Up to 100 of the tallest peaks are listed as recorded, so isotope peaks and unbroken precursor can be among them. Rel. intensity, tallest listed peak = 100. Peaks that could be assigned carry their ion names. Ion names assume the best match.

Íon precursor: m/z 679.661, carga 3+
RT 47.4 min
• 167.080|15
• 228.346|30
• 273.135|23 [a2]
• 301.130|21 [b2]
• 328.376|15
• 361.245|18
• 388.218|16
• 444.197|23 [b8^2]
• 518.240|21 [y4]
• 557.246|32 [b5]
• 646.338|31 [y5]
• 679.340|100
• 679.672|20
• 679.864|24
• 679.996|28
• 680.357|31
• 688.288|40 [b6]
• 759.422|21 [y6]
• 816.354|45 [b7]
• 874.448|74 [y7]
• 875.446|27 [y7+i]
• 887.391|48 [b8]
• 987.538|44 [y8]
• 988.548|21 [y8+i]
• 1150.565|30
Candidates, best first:
- HYQAGMQAYIDIKNC[+57.0215]PK	very strong, 99%
Modified residues: carbamidomethylation on C15; Theoretical neutral mass: 2035.9608 Da; Matched intensity: 59%; Bond coverage: 10 of 16; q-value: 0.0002; Species: Mus musculus; Precursor neutral mass: 2035.961 Da; Order taken from the database: H1-Y2, Q3-G5, N14-K17

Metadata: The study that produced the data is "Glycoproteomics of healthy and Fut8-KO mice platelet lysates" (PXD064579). Sample organism: Mus musculus. Conditions of this sample: material: platelet lysate; extract: HILIC glycopeptide enrichment of tryptic peptides. Peptides were produced with trypsin as the protease. Spectra were recorded on Orbitrap Exploris 480 using HCD fragmentation.